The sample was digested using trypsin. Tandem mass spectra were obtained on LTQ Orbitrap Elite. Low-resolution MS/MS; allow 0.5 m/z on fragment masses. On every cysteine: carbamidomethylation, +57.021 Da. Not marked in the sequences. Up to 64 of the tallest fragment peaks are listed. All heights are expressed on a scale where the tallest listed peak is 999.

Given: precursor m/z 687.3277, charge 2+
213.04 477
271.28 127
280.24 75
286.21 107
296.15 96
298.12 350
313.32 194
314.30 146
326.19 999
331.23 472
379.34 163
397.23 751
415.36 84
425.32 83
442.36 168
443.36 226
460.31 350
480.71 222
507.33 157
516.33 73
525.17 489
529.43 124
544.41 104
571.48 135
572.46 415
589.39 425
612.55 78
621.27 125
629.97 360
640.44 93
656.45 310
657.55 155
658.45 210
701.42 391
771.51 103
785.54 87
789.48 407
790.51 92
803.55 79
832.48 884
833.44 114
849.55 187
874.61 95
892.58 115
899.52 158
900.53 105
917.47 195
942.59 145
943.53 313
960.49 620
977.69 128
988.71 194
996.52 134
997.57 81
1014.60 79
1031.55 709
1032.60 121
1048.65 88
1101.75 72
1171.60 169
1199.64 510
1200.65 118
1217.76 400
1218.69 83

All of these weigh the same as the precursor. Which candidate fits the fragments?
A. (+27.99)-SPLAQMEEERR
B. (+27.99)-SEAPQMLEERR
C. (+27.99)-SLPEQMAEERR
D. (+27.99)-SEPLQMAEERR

Final answer: A, (+27.99)-SPLAQMEEERR. Compare the matched b and y ions: 15 for A, 8 for B, 9 for C and 8 for D.

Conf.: probable, 85%
Peaks accounted for:
- 326.19: b3
- 397.23: b4
- 1199.64: b10
- 525.17: b5 or y8++
- 213.04: b2
- 331.23: y2
- 589.39: y4
- 629.97: y10++
- 460.31: y3
- 298.12: a3
- 656.45: b6
- 313.32: y2-H2O
- 849.55: y6
- 442.36: y3-H2O
- 379.34: b4-H2O
- 507.33: b5-H2O
- 657.55: b6 iso1
- 977.69: y7
- 1200.65: b10 iso1
- 1048.65: y8
- 785.54: b7
- 425.32: y6++